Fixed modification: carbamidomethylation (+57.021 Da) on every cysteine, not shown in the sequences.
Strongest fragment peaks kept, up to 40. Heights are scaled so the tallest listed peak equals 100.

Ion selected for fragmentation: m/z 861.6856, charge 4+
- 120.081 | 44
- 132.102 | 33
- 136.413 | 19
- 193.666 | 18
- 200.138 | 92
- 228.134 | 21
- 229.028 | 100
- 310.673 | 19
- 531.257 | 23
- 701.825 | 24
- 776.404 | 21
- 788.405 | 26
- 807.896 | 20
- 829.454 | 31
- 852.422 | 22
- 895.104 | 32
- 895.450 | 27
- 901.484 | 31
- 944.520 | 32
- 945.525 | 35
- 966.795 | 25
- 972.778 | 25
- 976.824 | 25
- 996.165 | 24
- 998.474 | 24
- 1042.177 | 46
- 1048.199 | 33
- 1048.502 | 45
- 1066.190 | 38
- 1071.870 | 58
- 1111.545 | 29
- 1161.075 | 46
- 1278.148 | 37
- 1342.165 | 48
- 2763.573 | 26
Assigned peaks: y1 +L 132.102, b2 +NL 228.134, b13++ 701.825, b15++ +VL 807.896, b20++ 1111.545, b21++ +V 1161.075, b23++ +PH 1278.148, b23+++ 852.422, b24++ +Q 1342.165, b24+++ 895.104, b28+++ 1048.199, b29+++ +A 1071.870, a2 200.138, internal PFSQA 531.257, imm(F) 120.081
Leading candidate: NLGDVGEKETETEVLLLEHDVPHQPFSQAVL
Conf.: 90%
Runners-up: none in contention
Calculated mass: 3442.7256 Da
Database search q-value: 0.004
Protein match: Exosome complex exonuclease RRP44 (DIS3, Q9Y2L1)
Measured neutral mass: 3442.713 Da
Specificity: one end was not made by the enzyme
Residues the ladder does not order: N1-L2, G3-E13, V14-L15, L16-D20, P22-H23, P25-Q28

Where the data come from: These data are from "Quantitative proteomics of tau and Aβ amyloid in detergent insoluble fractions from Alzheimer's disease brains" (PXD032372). Biological source: Homo sapiens. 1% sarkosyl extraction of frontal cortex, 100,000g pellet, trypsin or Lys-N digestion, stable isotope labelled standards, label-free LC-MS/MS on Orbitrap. The sample: material: frontal cortex; clinical group: Alzheimer's disease. The enzyme used for digestion was trypsin. Fragmentation was carried out by HCD, with Orbitrap Eclipse as the instrument.